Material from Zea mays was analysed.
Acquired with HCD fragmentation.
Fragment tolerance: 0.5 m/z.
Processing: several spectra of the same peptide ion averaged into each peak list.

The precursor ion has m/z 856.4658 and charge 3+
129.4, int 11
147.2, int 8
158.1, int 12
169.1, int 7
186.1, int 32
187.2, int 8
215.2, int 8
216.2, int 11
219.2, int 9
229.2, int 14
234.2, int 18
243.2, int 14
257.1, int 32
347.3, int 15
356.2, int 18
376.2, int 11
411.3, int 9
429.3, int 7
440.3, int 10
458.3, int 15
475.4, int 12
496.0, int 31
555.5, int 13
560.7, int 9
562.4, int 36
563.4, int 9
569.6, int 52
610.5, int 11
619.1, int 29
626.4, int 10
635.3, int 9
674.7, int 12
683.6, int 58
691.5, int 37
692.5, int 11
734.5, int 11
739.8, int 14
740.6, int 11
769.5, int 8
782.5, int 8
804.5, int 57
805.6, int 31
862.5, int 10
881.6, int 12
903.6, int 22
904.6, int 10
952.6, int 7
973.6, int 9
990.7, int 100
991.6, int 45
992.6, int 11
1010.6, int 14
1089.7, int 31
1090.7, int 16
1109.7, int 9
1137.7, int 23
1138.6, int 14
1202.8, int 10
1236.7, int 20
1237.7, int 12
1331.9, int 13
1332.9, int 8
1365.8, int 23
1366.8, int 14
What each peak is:
* 147.2 = y1
* 158.1 = a2
* 169.1 = b2-NH3
* 186.1 = b2
* 216.2 = y2-H2O
* 229.2 = a3
* 234.2 = y2
* 257.1 = b3
* 347.3 = y3
* 356.2 = b4
* 458.3 = y4-NH3
* 475.4 = y4
* 496.0 = b9^2+ or y9^2+
* 562.4 = y5
* 563.4 = y5 isotope
* 569.6 = b10^2+
* 619.1 = b11^2+
* 683.6 = b12^2+
* 691.5 = y6
* 692.5 = y6 isotope
* 734.5 = b7
* 804.5 = y7
* 805.6 = y7 isotope
* 862.5 = b8
* 903.6 = y8
* 904.6 = y8 isotope
* 973.6 = b9-NH3 or y9-NH3
* 990.7 = y9
* 991.6 = y9 isotope
* 1089.7 = y10
* 1090.7 = y10 isotope
* 1109.7 = a10
* 1137.7 = b10
* 1138.6 = b10 isotope
* 1202.8 = y11
* 1236.7 = b11
* 1237.7 = b11 isotope
* 1331.9 = y12
* 1332.9 = y12 isotope
* 1365.8 = b12
* 1366.8 = b12 isotope
Potential peptides:
- NAAVLQHQQFVELVSVLESQLSK: almost certain, 99%
Mods: none
Backbone bonds with an ion: 18 of 22